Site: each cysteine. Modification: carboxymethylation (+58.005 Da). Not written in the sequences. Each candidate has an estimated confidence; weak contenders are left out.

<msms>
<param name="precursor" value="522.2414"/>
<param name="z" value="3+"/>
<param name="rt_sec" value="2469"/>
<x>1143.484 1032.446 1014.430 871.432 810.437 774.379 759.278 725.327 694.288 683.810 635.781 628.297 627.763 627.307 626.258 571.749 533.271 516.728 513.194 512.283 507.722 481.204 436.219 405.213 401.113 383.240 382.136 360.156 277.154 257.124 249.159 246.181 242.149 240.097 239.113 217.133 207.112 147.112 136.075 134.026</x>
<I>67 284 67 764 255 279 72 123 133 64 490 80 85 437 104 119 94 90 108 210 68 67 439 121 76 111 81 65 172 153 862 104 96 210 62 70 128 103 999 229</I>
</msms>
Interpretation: YLQQCPFDEHVK
P(correct): 0.99
Formula: C70H101N17O22S
Theoretical neutral mass: 1563.7028 Da
Share of listed intensity explained: 82%
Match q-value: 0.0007
Organism: Bos taurus
Precursor neutral mass: 1563.702 Da
Peptide ends: one end was not made by the enzyme
Interpreted peaks: 136.075 Imm-Y; 147.112 y1; 242.149 int LQ; 246.181 y2; 249.159 a2; 257.124 int QQ; 277.154 b2; 360.156 int PFD; 382.136 int DEH; 383.240 y3; 405.213 b3; 436.219 y7++; 481.204 int DEHV; 507.722 y8-H2O++; 512.283 y4; 516.728 y8++; 533.271 b4; 571.749 y9-H2O++; 626.258 int PFDEH; 627.307 y5; 635.781 y10-H2O++; 694.288 b5; 725.327 int PFDEHV; 774.379 y6; 871.432 y7; 1014.430 y8-H2O; 1032.446 y8; 1143.484 y9-NH3

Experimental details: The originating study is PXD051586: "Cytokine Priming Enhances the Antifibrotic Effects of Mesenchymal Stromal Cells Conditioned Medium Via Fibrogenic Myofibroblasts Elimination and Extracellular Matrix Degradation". Organism(s): Homo sapiens. Experimental condition: strain: adipose-derived mesenchymal stromal cells; material: conditioned medium; treatment: none (resting); extract: proteins retained on 3 kDa filter. Digestion protease: trypsin. MS instrument: Orbitrap Fusion.